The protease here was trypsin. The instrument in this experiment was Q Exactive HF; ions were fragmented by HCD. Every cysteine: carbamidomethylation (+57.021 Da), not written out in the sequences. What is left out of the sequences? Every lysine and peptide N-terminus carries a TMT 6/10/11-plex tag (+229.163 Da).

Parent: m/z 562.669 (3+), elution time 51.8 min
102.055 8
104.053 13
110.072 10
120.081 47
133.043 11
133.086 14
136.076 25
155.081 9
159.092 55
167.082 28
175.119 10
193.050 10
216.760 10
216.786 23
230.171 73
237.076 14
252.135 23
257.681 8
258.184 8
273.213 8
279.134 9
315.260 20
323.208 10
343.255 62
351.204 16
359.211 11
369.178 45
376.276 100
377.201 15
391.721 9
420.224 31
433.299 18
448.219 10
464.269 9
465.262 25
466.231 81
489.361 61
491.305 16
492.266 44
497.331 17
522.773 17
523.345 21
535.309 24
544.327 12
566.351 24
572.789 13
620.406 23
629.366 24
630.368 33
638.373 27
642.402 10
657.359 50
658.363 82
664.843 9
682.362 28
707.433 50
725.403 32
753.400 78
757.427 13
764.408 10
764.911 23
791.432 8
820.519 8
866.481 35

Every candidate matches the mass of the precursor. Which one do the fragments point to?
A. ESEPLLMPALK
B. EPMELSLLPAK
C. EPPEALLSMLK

C, EPPEALLSMLK. Matched b and y ions by option: 3 for A, 2 for B and 9 for C.

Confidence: 99%
Explained peaks: 102.055: imm(E); 104.053: imm(M); 230.171: cleaved tag; 359.211: b(1); 376.276: y(1); 489.361: y(2); 535.309: b(3)-H2O; 620.406: y(3); 682.362: b(4); 707.433: y(4); 725.403: a(5); 753.400: b(5); 820.519: y(5); 866.481: b(6)